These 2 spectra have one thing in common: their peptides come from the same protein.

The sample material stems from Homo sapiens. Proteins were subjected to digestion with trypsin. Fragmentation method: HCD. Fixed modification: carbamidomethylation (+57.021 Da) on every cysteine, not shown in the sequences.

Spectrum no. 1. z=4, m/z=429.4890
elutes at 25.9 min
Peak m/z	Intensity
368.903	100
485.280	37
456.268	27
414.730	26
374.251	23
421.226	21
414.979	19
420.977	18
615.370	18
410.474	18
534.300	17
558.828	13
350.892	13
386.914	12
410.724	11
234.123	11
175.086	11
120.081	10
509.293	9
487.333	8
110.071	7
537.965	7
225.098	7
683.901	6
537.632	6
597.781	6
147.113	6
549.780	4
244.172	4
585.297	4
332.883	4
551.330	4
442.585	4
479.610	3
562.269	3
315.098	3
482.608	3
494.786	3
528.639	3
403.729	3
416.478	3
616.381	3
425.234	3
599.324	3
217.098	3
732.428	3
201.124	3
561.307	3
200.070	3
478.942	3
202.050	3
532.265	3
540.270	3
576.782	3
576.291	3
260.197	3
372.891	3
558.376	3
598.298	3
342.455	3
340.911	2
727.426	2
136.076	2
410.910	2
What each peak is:
m/z 147.113: y1+
m/z 374.251: y3+
m/z 487.333: y4+
m/z 244.172: y4++
m/z 558.376: y5+
m/z 509.293: y9++
m/z 558.828: y10++
m/z 372.891: y10+++
m/z 615.370: y11++
m/z 683.901: y12++
m/z 456.268: y12+++
m/z 342.455: y12++++
m/z 727.426: y13++
m/z 485.280: y13+++
m/z 534.300: y14+++
m/z 234.123: a2+
m/z 425.234: precursor-NH3++++
m/z 110.071: imm(H)
m/z 120.081: imm(F)
Shortlist:
1) NFSHLVDRSTAIARK, very strong

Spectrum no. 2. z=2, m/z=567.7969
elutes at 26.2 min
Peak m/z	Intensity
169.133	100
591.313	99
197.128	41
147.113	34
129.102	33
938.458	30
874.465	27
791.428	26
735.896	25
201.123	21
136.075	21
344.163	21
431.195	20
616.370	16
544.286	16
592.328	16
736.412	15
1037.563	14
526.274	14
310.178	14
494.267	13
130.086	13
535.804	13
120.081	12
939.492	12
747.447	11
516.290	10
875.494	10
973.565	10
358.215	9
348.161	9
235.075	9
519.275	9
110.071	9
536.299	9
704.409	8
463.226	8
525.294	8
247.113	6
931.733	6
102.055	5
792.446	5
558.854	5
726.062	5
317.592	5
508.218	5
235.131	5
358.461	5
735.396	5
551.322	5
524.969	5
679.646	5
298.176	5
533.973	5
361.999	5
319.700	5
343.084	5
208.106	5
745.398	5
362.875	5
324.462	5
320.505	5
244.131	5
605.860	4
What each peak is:
m/z 147.113: y1+
m/z 310.178: y2+
m/z 494.267: y4+
m/z 591.313: y5+
m/z 704.409: y6+
m/z 791.428: y7+
m/z 938.458: y8+
m/z 519.275: y9++
m/z 197.128: b2+
m/z 344.163: b3+
m/z 431.195: b4+
m/z 544.286: b5+
m/z 129.102: y1-H2O+
m/z 130.086: y1-NH3+
m/z 874.465: y8-CH4SO+
m/z 526.274: b5-H2O+
m/z 169.133: a2+
m/z 201.123: int(SL)
m/z 235.075: int(M[+15.9949]S)
m/z 247.113: int(VM[+15.9949])
m/z 298.176: int(SLP)
m/z 348.161: int(M[+15.9949]SL)
m/z 136.075: imm(Y)
Shortlist:
1) PVM[+15.9949]SLPPSYK, very strong

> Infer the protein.
Dedicator of cytokinesis protein 5 (DOCK5, Q9H7D0).